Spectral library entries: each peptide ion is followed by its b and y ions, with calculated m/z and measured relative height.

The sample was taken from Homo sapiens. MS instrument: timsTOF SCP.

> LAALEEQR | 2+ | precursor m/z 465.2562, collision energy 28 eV
303.178  1000 [y2]
432.220  701 [y3]
561.263  874 [y4]
674.347  173 [y5]
745.384  795 [y6]
816.421  346 [y7]

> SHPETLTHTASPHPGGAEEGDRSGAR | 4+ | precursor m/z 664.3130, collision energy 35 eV
225.098  385 [b2]
322.151  382 [b3]
390.210  96 [y4]
424.204  382 [y8 2+]
451.194  307 [b4]
452.220  526 [b8 2+]
502.743  326 [b9 2+]
538.262  407 [b10 2+]
546.311  137 [y5]
552.241  148 [b5]
581.266  433 [y12 2+]
581.778  363 [b11 2+]
629.792  1000 [y13 2+]
630.304  285 [b12 2+]
661.338  307 [y6]
665.325  519 [b6]
698.322  370 [y14 2+]
746.848  489 [y15 2+]
747.360  511 [b14 2+]
766.373  148 [b7]
790.364  352 [y16 2+]
825.883  141 [y17 2+]
876.406  333 [y18 2+]
976.444  189 [y9]
995.460  367 [y20 2+]
1167.047  467 [y23 2+]

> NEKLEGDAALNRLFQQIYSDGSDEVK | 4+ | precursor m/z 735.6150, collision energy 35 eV
464.722  688 [b9 2+]
485.272  362 [b4]
577.283  420 [y5]
634.304  500 [y6]
712.878  848 [b13 2+]
749.331  362 [y7]
836.363  753 [y8]
850.442  993 [b15 2+]
914.471  580 [b16 2+]
928.437  362 [b9]
971.013  1000 [b17 2+]
999.427  819 [y9]

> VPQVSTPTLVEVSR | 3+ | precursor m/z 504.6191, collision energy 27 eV
262.151  280 [y2]
295.169  224 [y5 2+]
325.187  586 [b3]
361.219  656 [y3]
424.255  319 [b4]
450.761  368 [y8 2+]
490.262  1000 [y4]
511.287  221 [b5]
544.801  398 [y10 2+]
589.330  363 [y5]
594.335  203 [y11 2+]
612.335  244 [b6]
702.414  342 [y6]
803.462  298 [y7]
810.436  363 [b8]
900.515  144 [y8]
923.520  442 [b9]
1022.588  75 [b10]

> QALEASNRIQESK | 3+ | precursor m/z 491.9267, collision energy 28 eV
313.187  385 [b3]
363.187  474 [y3]
481.257  158 [y8 2+]
491.246  227 [y4]
516.775  530 [y9 2+]
581.297  1000 [y10 2+]
604.330  300 [y5]
637.839  546 [y11 2+]
673.357  559 [y12 2+]
760.431  332 [y6]
874.474  138 [y7]

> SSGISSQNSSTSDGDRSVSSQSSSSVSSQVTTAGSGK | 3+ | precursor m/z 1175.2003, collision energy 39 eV
345.177  787 [b4]
348.188  828 [y4]
432.209  639 [b5]
520.273  1000 [y6]
848.374  746 [b9]
935.406  336 [b10]
1022.511  312 [y11]
1027.947  484 [b21 2+]
1439.151  426 [y30 2+]

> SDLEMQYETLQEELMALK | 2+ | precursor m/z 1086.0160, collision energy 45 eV
260.197  820 [y2]
316.150  333 [b3]
331.234  257 [y3]
445.193  705 [b4]
462.274  1000 [y4]
575.359  805 [y5]
576.233  828 [b5]
704.292  816 [b6]
704.401  540 [y6]
833.444  743 [y7]
867.355  563 [b7]
961.502  498 [y8]
996.398  720 [b8]
1074.586  295 [y9]
1097.446  303 [b9]
1175.634  188 [y10]
1210.530  276 [b10]
1304.677  506 [y11]
1338.588  226 [b11]
1467.740  180 [y12]
1595.799  134 [y13]
1596.673  161 [b13]

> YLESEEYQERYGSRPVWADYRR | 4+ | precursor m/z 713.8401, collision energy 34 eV
247.645  585 [y3 2+]
277.155  1000 [b2]
406.197  520 [b3]
494.283  321 [y3]
680.347  359 [y5]
681.855  757 [y11 2+]
763.387  464 [y12 2+]

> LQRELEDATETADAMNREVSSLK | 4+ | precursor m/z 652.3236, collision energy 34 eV
264.150  193 [b4 2+]
320.692  152 [b5 2+]
347.229  97 [y3]
385.214  111 [b6 2+]
398.251  286 [b3]
409.740  147 [y7 2+]
434.261  177 [y4]
442.727  327 [b7 2+]
466.762  45 [y8 2+]
478.246  236 [b8 2+]
527.294  180 [b4]
528.770  99 [b9 2+]
532.282  403 [y9 2+]
533.329  93 [y5]
567.800  148 [y10 2+]
593.291  109 [b10 2+]
625.314  257 [y11 2+]
640.378  168 [b5]
643.815  122 [b11 2+]
660.832  448 [y12 2+]
662.372  231 [y6]
711.356  1000 [y13 2+]
769.420  209 [b6]
772.365  94 [b14 2+]
775.878  371 [y14 2+]
818.473  28 [y7]
826.401  453 [y15 2+]
861.920  115 [y16 2+]
884.447  283 [b7]
919.433  136 [y17 2+]
932.516  54 [y8]
955.484  105 [b8]
983.955  122 [y18 2+]
1040.497  61 [y19 2+]
1056.532  134 [b9]
1063.556  37 [y9]
1185.575  30 [b10]
1249.620  43 [y11]
1320.658  103 [y12]
1421.705  29 [y13]

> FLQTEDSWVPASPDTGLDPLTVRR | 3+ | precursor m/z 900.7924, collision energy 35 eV
261.160  562 [b2]
371.240  96 [y6 2+]
389.218  938 [b3]
490.266  570 [b4]
619.309  193 [b5]
670.370  842 [y12 2+]
734.336  482 [b6]
797.931  631 [y15 2+]
821.368  710 [b7]
847.465  1000 [y16 2+]
1007.447  211 [b8]
1041.534  781 [y19 2+]
1106.056  588 [y20 2+]
1156.579  772 [y21 2+]
1220.609  877 [y22 2+]

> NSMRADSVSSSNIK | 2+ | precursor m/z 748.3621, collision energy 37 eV
374.240  853 [y3]
461.272  1000 [y4]
489.224  884 [b4]
675.288  979 [b6]
821.436  748 [y8]
1035.452  610 [b10]
1236.527  537 [b12]

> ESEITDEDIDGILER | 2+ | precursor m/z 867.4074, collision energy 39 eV
304.162  338 [y2]
346.124  1000 [b3]
417.246  861 [y3]
459.209  354 [b4]
530.330  304 [y4]
560.256  211 [b5]
587.351  354 [y5]
675.283  354 [b6]
702.378  515 [y6]
804.326  228 [b7]
815.462  316 [y7]
919.353  160 [b8]
930.489  240 [y8]
1032.437  194 [b9]
1059.532  316 [y9]
1174.559  203 [y10]
1275.606  371 [y11]
1317.569  194 [b12]